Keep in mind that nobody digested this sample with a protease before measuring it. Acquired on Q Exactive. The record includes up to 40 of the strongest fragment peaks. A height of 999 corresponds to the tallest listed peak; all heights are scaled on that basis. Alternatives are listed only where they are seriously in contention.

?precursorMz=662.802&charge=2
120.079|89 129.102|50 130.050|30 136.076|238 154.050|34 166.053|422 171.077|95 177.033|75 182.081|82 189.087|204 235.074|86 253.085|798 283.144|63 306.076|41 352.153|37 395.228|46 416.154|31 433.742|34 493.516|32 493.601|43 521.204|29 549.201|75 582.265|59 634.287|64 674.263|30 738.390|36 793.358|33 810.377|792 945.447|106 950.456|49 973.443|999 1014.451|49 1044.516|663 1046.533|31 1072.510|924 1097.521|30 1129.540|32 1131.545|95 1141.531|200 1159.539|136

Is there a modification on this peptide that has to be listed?
Yes: oxidation on M10.

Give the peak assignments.
166.05	y1 +M(ox)
253.09	y2 +S
352.15	y3 +V
1014.45	y8
582.27	b4
810.38	b6 +LD
973.44	b7 +Y
1072.51	b8 +V
1159.54	b9 +S
189.09	y2-CH4SO
235.07	y2-H2O
950.46	y8-CH4SO
1097.52	y9-CH4SO
793.36	b6-NH3
1141.53	b9-H2O
283.14	a2
945.45	a7
1044.52	a8
1131.55	a9
120.08	Imm-F
136.08	Imm-Y

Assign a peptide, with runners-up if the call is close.
YFDRLDYVSM(ox)
Posterior probability: 0.99